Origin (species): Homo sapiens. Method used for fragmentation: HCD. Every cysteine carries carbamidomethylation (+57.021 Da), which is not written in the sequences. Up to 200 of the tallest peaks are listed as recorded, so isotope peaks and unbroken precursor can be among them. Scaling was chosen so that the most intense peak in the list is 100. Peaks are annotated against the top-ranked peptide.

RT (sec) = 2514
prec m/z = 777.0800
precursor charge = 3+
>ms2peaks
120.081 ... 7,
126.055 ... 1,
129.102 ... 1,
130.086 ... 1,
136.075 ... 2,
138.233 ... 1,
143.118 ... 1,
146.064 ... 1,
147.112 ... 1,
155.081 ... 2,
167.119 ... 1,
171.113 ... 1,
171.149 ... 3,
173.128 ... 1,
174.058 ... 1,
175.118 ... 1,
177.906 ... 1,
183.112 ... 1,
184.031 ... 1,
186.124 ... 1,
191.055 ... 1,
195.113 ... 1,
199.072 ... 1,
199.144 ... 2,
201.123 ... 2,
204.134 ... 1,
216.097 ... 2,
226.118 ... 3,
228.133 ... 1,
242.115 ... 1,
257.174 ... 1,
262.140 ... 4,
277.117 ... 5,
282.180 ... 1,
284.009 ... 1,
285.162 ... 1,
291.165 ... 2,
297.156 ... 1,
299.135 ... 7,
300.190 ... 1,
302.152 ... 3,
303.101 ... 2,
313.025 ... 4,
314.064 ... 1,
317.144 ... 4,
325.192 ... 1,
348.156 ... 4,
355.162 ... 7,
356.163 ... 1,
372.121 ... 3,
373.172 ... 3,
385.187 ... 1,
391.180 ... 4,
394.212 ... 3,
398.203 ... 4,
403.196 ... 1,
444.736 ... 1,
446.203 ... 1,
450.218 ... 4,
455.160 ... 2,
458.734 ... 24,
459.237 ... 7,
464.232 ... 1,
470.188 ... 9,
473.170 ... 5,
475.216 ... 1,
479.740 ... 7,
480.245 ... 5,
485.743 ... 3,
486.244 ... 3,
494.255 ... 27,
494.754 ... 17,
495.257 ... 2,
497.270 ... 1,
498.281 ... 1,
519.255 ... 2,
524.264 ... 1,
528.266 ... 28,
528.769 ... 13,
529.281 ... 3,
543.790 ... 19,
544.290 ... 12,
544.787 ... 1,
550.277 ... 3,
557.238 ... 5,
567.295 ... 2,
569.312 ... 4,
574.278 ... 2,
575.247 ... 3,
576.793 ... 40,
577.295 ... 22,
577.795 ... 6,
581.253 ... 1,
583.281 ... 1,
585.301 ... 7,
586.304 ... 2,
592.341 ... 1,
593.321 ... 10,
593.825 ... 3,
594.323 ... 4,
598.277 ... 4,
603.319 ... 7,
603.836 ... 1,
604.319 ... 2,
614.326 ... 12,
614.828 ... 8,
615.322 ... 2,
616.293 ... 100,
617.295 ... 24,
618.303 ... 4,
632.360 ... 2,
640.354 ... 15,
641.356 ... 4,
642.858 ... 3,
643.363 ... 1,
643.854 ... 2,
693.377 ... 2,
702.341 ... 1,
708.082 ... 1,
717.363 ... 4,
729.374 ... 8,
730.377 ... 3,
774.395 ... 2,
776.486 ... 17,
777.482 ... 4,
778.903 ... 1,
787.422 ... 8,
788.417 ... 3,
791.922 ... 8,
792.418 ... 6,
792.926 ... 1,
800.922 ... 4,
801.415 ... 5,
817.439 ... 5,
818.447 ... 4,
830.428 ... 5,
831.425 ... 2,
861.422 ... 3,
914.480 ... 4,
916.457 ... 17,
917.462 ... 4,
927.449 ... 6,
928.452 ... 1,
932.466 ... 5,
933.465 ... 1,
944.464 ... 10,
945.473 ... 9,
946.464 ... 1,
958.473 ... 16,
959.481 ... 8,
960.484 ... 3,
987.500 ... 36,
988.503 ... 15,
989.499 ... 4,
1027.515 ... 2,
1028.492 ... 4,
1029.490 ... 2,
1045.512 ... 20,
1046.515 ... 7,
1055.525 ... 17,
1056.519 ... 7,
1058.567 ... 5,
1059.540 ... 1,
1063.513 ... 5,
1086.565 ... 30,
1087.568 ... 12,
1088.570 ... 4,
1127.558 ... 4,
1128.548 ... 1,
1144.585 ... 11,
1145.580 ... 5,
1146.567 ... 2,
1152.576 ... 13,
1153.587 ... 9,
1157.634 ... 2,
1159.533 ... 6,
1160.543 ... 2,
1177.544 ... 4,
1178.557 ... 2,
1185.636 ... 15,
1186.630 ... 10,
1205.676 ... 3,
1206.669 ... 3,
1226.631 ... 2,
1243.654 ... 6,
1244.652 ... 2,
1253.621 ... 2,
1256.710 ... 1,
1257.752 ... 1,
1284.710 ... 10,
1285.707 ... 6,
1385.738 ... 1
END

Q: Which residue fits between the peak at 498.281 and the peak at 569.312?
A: The difference is 71.031, which corresponds to alanine (A), residue mass 71.037.

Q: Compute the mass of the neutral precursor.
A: A neutral mass of 2328.218 Da follows from (m/z − 1.00728) × 3.

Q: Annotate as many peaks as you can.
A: 147.112 (y1 +K); 262.140 (y2 +D); 391.180 (y3 +E); 616.293 (y5 +PQ); 729.374 (y6 +I); 830.428 (y7 +T); 944.464 (y8 +N); 1045.512 (y9 +T); 1144.585 (y10 +V); 1243.654 (y11 +V); 498.281 (b4); 569.312 (b5 +A); 285.162 (b5++); 640.354 (b6 +A); 787.422 (b7 +F); 394.212 (b7++); 916.457 (b8 +E); 458.734 (b8++); 987.500 (b9 +A); 494.255 (b9++); 1086.565 (b10 +V); 543.790 (b10++); 1185.636 (b11 +V); 593.321 (b11++); 1284.710 (b12 +V); 642.858 (b12++); 1385.738 (b13 +T); 693.377 (b13++); 800.922 (b15++ +NT); 129.102 (y1-H2O); 130.086 (y1-NH3); 373.172 (y3-H2O); 598.277 (y5-H2O); 927.449 (y8-NH3); 464.232 (y8-NH3++); 1027.515 (y9-H2O); 1028.492 (y9-NH3); 1127.558 (y10-NH3); 1226.631 (y11-NH3); 450.218 (b8-NH3++); 485.743 (b9-NH3++); 791.922 (b15-H2O++); 1058.567 (a10); 1157.634 (a11); 1256.710 (a12); 143.118 (internal-AV-CO); 171.113 (internal-AV); 171.149 (internal-VV-CO); 173.128 (internal-VT-CO); 183.112 (internal-VT-H2O); 199.144 (internal-VV); 201.123 (internal-VT); 216.097 (internal-TN); 226.118 (internal-PQ); 228.133 (internal-IN); 277.117 (internal-FE); 282.180 (internal-VVT-H2O); 299.135 (internal-TNT-H2O); 300.190 (internal-VVT); 317.144 (internal-TNT); 348.156 (internal-AFE); 355.162 (internal-PQE); 470.188 (internal-PQED); 120.081 (immonium F); 356.163 (internal-PQE isotope); 459.237 (b8++ isotope); 486.244 (b9-NH3++ isotope); 494.754 (b9++ isotope); 495.257 (b9++ 2nd isotope); 544.290 (b10++ isotope); 544.787 (b10++ 2nd isotope); 593.825 (b11++ isotope); 594.323 (b11++ 2nd isotope); 617.295 (y5 isotope); 618.303 (y5 2nd isotope); 641.356 (b6 isotope); 643.363 (b12++ isotope); 730.377 (y6 isotope); 792.418 (b15-H2O++ isotope); 792.926 (b15-H2O++ 2nd isotope); 831.425 (y7 isotope); 917.462 (b8 isotope); 928.452 (y8-NH3 isotope); 945.473 (y8 isotope); 988.503 (b9 isotope); 989.499 (b9 2nd isotope); 1029.490 (y9-NH3 isotope); 1046.515 (y9 isotope); 1087.568 (b10 isotope); 1088.570 (b10 2nd isotope); 1145.580 (y10 isotope); 1186.630 (b11 isotope); 1244.652 (y11 isotope); 1285.707 (b12 isotope)

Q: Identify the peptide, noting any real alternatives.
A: {"RINNAAFEAVVVTNTIPQEDK": "confident, 99%"}

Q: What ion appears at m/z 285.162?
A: The signal at m/z 285.162 corresponds to b5++, namely the first 5 residues (RINNA), charge 2+.

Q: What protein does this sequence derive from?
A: Ribose-phosphate pyrophosphokinase 2 (PRPS2, P11908), residues 260 to 280.

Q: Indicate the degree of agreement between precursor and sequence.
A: That is an error of +4.6 ppm, since the calculated m/z is 777.0764.

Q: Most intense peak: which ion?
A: The peak at m/z 616.293 is the ion y5, which here means the last 5 residues (PQEDK), charge 1+.